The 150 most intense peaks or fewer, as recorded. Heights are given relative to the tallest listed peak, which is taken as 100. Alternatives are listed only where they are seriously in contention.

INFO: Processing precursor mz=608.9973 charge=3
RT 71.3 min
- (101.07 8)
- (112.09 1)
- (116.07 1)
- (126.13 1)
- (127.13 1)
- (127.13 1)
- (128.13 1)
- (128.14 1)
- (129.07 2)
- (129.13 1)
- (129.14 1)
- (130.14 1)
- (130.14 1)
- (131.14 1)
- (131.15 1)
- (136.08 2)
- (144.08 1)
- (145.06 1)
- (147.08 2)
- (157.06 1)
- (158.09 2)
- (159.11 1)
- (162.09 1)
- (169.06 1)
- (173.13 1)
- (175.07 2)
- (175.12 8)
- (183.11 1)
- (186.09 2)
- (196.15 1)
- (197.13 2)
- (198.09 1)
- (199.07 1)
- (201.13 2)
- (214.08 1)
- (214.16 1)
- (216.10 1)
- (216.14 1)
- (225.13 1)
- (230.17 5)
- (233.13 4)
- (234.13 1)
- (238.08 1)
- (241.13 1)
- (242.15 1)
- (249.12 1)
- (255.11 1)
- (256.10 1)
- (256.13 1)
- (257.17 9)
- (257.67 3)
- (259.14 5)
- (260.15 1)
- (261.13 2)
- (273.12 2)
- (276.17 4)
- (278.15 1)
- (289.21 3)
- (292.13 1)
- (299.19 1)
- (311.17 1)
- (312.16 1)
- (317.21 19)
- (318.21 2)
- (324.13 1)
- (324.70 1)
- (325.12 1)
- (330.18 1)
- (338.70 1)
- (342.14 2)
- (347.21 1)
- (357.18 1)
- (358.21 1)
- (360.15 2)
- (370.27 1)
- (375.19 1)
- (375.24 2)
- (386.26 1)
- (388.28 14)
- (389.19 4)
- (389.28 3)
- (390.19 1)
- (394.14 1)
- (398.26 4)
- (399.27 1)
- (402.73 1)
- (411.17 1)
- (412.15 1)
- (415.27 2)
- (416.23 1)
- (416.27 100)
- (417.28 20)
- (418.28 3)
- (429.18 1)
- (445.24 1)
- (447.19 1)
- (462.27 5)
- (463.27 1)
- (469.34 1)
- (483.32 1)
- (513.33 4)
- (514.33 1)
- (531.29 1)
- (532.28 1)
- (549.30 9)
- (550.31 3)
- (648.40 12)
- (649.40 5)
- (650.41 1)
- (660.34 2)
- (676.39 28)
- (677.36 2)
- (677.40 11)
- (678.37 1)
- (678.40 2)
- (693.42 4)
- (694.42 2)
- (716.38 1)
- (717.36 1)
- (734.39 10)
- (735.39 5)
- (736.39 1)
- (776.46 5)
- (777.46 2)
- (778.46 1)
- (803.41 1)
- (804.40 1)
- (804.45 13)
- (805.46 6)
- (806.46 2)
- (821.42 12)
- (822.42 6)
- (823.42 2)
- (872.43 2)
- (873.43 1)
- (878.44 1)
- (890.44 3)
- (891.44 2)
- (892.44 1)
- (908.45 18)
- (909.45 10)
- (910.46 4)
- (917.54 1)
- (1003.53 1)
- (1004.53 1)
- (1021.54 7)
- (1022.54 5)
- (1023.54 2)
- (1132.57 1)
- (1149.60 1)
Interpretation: [TMT6plex]-SVPYQLSSGQSSVTR
Match probability: 99%
Close rivals: n/a
PTMs: a TMT 6/10/11-plex tag on the N-terminus; Calculated mass: 1823.9580 Da; Precursor error: +6.6 ppm; Explained intensity: 89%; Cleavages seen: 14 of 14; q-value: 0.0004; Organism: Desulfitobacterium hafniense; Order not fixed by the main ion series: none
Peak labels: {"101.07": "imm Q", "112.09": "imm R-NH3", "126.13": "reporter ion", "127.13": "reporter ion", "127.13": "reporter ion", "128.13": "reporter ion", "128.14": "reporter ion", "129.13": "reporter ion", "129.14": "reporter ion", "130.14": "reporter ion", "130.14": "reporter ion", "131.14": "reporter ion", "131.15": "reporter ion", "136.08": "imm Y", "145.06": "internal SG", "147.08": "internal SS-CO", "157.06": "internal SS-H2O", "158.09": "y1-NH3", "173.13": "internal LS-CO", "175.07": "internal SS", "175.12": "y1", "183.11": "internal LS-H2O", "186.09": "internal GQ", "197.13": "internal VP", "198.09": "internal QS-H2O", "201.13": "internal LS", "214.16": "internal QL-CO", "216.10": "internal QS", "230.17": "tag ion", "233.13": "internal PY-CO", "234.13": "internal PY-CO isotope", "242.15": "internal QL", "255.11": "internal SGQ-H2O", "259.14": "y2-NH3", "260.15": "y2-NH3 isotope", "261.13": "internal PY", "273.12": "internal SGQ", "276.17": "y2", "289.21": "a1", "292.13": "internal YQ", "317.21": "b1", "318.21": "b1 isotope", "330.18": "y6-H2O++", "358.21": "y3-NH3", "360.15": "internal SSGQ", "375.19": "internal SSVT", "375.24": "y3", "388.28": "a2", "389.19": "internal PYQ", "389.28": "a2 isotope", "390.19": "internal PYQ isotope", "398.26": "b2-H2O", "399.27": "b2-H2O isotope", "416.27": "b2", "417.28": "b2 isotope", "418.28": "b2 2nd isotope", "445.24": "y4-NH3", "462.27": "y4", "463.27": "y4 isotope", "513.33": "b3", "514.33": "b3 isotope", "531.29": "y5-H2O", "532.28": "y5-NH3", "549.30": "y5", "550.31": "y5 isotope", "648.40": "a4", "649.40": "a4 isotope", "650.41": "a4 2nd isotope", "660.34": "y6-NH3", "676.39": "b4", "677.36": "y6", "677.40": "b4 isotope", "678.37": "y6 isotope", "678.40": "b4 2nd isotope", "716.38": "y7-H2O", "717.36": "y7-NH3", "734.39": "y7", "735.39": "y7 isotope", "736.39": "y7 2nd isotope", "776.46": "a5", "777.46": "a5 isotope", "778.46": "a5 2nd isotope", "803.41": "y8-H2O", "804.45": "b5", "805.46": "b5 isotope", "806.46": "b5 2nd isotope", "821.42": "y8", "822.42": "y8 isotope", "823.42": "y8 2nd isotope", "890.44": "y9-H2O", "891.44": "y9-H2O isotope", "892.44": "y9-H2O 2nd isotope", "908.45": "y9", "909.45": "y9 isotope", "910.46": "y9 2nd isotope", "917.54": "b6", "1003.53": "y10-H2O", "1004.53": "y10-H2O isotope", "1021.54": "y10", "1022.54": "y10 isotope", "1023.54": "y10 2nd isotope", "1132.57": "y11-NH3", "1149.60": "y11"}

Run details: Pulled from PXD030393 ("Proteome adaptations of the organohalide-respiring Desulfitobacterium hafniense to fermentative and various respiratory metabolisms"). The sample originates from Desulfitobacterium hafniense DCB-2. Conditions of this sample: strain: DCB-2; material: cells; extract: OFF-Gel peptide fraction; fraction: 12. Enzymatic digestion was performed using trypsin. Instrument: Orbitrap Fusion Lumos, HCD.